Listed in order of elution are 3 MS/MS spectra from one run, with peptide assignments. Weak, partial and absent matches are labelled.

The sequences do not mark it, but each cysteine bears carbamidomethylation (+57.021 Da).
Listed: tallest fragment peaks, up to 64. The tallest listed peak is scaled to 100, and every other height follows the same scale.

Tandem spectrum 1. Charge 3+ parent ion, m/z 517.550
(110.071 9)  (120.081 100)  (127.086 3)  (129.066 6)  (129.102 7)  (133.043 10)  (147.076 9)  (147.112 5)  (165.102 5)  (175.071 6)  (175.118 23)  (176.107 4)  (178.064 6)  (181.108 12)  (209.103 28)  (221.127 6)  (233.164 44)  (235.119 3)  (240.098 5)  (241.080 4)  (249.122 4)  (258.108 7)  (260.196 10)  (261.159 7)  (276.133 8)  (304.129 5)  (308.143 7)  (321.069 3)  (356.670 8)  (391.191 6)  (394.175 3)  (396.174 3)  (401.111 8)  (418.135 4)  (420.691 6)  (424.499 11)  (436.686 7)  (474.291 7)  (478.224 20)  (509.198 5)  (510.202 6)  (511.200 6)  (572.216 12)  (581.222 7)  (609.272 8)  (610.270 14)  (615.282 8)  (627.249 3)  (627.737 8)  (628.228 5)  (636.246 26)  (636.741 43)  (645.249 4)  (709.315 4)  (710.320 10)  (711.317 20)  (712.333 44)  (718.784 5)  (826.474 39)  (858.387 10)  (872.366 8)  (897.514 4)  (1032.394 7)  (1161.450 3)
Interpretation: LFQECCPHSTDR via the M+1 peak, probability 0.80; else LFQ[Deamidated]ECCPHSTDR, probability 0.10
Either deamidation, or the instrument picked a heavier isotope.
Assigned peaks for the first candidate: 120.081 imm(F) | 712.333 y6 | 233.164 a2 | 636.741 y10-NH3++ | 636.246 y10-H2O++ | 175.118 y1 | 478.224 y4 | 572.216 y9-H2O++ | 133.043 imm(C(cam)) | 110.071 imm(H) | 356.670 y6++ | 872.366 y7 | 276.133 int(FQ) | 615.282 y5 | 261.159 b2 | 581.222 y9++ | 1032.394 y8 | 308.143 y5++ | 258.108 int(QE) | 436.686 y7++ | 391.191 y3 | 240.098 int(QE-H2O) | 718.784 y11++ | 418.135 int(QEC) | 645.249 y10++ | 235.119 int(PH) | 321.069 int(CC)

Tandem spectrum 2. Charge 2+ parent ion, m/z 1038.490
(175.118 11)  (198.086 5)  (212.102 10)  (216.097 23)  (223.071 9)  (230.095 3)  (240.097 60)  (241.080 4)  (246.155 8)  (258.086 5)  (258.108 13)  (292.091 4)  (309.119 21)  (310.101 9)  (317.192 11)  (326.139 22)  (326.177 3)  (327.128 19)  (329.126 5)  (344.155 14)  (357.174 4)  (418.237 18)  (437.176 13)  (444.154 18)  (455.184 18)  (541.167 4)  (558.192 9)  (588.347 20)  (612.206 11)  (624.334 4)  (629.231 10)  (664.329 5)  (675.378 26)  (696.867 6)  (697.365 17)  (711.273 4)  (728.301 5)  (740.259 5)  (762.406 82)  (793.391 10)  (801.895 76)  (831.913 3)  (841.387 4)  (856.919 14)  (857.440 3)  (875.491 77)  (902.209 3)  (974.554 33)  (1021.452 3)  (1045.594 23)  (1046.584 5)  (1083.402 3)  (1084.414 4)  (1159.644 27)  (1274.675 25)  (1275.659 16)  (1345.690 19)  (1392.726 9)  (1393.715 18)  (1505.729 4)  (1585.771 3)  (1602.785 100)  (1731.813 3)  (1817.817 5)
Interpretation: EQSQPCADNAVLSSGLTAAR via the M+1 peak, probability 0.90
Modifications: only the fixed ones
Formula: C83H139N27O33S
Cleavages seen: 16 of 19
Stretches of unproven order: E1-Q2, S3-Q4, G15-L16
Assigned peaks: 1602.785 y16 | 762.406 y8 | 875.491 y9 | 801.895 y16++ | 240.097 b2-H2O | 974.554 y10 | 1159.644 y12 | 675.378 y7 | 1274.675 y13 | 216.097 int(QS) | 1045.594 y11 | 588.347 y6 | 327.128 b3-H2O | 1345.690 y14 | 444.154 int(PCAD) | 418.237 y4 | 455.184 b4-H2O | 344.155 int(QSQ) | 856.919 y17-H2O++ | 258.108 b2 | 175.118 y1 | 317.192 y3 | 793.391 y16-NH3++ | 629.231 int(PCADNA) | 558.192 int(PCADN) | 246.155 y2 | 329.126 int(PCA) | 198.086 int(QS-H2O) | 1505.729 y15 | 241.080 b2-NH3 | 1084.414 b10-H2O M+1 | 1083.402 b10-H2O | 1585.771 y16-NH3

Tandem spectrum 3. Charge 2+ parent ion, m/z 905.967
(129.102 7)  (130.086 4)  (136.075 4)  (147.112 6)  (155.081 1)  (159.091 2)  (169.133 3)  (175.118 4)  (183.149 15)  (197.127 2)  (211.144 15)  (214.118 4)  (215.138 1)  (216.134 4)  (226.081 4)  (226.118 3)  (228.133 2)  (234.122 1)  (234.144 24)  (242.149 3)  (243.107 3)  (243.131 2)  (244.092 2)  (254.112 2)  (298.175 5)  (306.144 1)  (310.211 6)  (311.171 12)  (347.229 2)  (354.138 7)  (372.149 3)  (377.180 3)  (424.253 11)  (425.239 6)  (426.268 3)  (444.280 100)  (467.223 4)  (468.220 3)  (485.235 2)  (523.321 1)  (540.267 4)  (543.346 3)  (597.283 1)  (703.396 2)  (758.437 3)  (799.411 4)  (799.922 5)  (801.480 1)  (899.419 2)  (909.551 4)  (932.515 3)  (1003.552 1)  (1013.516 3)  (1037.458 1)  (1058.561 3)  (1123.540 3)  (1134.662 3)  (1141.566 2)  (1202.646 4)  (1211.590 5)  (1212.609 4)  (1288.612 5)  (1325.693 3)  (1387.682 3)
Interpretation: [Carbamyl]-GLPLVDDGGWNTVPISK, probability 0.99
Modifications: carbamylation on the N-terminus
Formula: C81H127N21O26
Cleavages seen: 11 of 16
Stretches of unproven order: G1-L2, G8-W10, N11-T12
Assigned peaks: 444.280 y4 | 234.144 y2 | 211.144 int(LP) | 183.149 int(LP-CO) | 311.171 b3 | 424.253 b4 | 129.102 y1-H2O | 310.211 int(PLV) | 425.239 int(PLVD) | 147.112 y1 | 298.175 int(TVP) | 1288.612 y12 | 540.267 int(PLVDD) | 130.086 y1-NH3 | 214.118 b2 | 216.134 y2-H2O | 799.411 y15++ | 543.346 y5 | 426.268 y4-H2O | 1387.682 y13 | 758.437 y7 | 169.133 int(VP-CO) | 1058.561 y10 | 159.091 imm(W) | 197.127 int(VP) | 347.229 y3 | 523.321 b5 | 597.283 int(PLVDDG)

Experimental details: The sample under study is from Homo sapiens. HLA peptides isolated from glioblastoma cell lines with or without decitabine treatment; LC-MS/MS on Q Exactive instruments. Recorded for this sample: material: glioblastoma cell line cells. Fragmentation: HCD.